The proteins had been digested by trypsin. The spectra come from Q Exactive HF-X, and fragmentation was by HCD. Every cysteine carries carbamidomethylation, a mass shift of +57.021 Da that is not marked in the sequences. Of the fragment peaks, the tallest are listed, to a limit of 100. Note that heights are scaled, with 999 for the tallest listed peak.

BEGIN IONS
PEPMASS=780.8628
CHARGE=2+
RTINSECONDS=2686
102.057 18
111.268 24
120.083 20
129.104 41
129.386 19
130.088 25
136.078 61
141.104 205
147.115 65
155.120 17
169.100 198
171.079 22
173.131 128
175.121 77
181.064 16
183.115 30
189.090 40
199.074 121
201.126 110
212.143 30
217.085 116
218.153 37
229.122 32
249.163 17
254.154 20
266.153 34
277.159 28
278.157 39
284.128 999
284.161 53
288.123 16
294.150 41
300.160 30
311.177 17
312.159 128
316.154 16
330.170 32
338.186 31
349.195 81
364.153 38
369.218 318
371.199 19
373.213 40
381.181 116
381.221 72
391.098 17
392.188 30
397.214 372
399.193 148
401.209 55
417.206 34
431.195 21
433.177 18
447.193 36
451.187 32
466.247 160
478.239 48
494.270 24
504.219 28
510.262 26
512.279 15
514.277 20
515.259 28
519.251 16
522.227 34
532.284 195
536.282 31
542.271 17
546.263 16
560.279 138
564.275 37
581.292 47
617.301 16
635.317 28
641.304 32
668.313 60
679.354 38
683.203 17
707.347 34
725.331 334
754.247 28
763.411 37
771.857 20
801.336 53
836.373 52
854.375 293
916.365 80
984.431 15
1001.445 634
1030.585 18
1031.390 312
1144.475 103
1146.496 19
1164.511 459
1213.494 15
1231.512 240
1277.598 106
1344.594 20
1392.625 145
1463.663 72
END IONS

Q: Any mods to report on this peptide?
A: Nope.

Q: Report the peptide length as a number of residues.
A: Its length is 13 residues.

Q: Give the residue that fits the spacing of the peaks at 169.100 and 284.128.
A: Gap: 115.028 | Match: aspartate (D) | Residue mass: 115.027

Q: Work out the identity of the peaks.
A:
175.121 → y1 +R
338.186 → y2 +Y
466.247 → y3 +Q
668.313 → y5 +SD
725.331 → y6 +G
854.375 → y7 +E
1001.445 → y8 +F
1164.511 → y9 +Y
1277.598 → y10 +L
1392.625 → y11 +D
1463.663 → y12 +A
169.100 → b2 +PA
284.128 → b3 +D
397.214 → b4 +L
560.279 → b5 +Y
707.347 → b6 +F
1146.496 → y9-H2O
542.271 → b5-H2O
141.104 → a2
369.218 → a4
532.284 → a5
679.354 → a6
771.857 → p-H2O^2
201.126 → internal-DL-CO
229.122 → internal-DL
249.163 → internal-LY-CO
277.159 → internal-LY
300.160 → internal-ADL
392.188 → internal-DLY
102.057 → Imm-E
120.083 → Imm-F
136.078 → Imm-Y

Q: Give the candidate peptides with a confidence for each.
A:
#1 PADLYFEGSDQYR (very strong, 99%)

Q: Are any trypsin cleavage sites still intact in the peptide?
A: No.